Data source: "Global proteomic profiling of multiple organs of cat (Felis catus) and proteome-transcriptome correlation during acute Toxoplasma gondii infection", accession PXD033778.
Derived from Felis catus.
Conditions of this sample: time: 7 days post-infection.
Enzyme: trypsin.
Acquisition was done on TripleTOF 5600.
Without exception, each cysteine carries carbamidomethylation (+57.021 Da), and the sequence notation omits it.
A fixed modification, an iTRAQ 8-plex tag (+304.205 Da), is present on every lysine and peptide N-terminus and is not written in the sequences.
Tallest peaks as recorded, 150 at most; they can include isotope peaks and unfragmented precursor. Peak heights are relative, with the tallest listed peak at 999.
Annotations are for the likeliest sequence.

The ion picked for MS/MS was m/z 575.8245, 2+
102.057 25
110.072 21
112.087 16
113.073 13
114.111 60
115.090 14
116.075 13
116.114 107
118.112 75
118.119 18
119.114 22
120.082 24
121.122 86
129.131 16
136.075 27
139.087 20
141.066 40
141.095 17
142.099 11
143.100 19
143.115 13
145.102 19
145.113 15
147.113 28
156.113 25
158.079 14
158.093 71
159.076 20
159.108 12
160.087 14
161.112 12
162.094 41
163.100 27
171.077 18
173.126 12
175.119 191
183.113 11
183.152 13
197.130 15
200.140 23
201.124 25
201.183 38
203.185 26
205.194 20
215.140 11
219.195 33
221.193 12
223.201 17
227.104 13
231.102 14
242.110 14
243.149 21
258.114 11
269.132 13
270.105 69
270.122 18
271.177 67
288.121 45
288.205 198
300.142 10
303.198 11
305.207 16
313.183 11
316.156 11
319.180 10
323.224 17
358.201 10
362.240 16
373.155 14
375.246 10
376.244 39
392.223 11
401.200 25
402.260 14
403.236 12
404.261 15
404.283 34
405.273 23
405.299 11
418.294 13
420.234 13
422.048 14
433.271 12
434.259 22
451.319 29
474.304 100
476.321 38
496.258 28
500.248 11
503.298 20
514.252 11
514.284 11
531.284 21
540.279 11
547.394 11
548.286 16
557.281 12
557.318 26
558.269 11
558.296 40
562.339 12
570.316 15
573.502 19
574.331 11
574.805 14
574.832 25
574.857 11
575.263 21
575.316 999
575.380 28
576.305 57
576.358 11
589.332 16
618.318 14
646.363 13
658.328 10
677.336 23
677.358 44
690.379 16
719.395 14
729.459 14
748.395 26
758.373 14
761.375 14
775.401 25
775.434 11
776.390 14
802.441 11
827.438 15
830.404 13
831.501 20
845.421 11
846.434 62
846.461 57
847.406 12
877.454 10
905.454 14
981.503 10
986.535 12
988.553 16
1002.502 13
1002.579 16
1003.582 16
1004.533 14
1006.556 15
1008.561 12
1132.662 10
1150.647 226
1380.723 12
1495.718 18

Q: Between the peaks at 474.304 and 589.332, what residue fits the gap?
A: gap=115.028; residue=aspartate (D); residue mass=115.027

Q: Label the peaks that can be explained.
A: 175.119: y1; 474.304: y4; 589.332: y5; 677.358: b3; 158.093: y1-NH3; 1150.647: p; 112.087: imm R-NH3; 114.111: reporter ion; 116.114: reporter ion; 118.112: reporter ion; 118.119: reporter ion; 119.114: reporter ion; 121.122: reporter ion

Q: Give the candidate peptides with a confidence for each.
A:
#1 AWDVTVR | 95%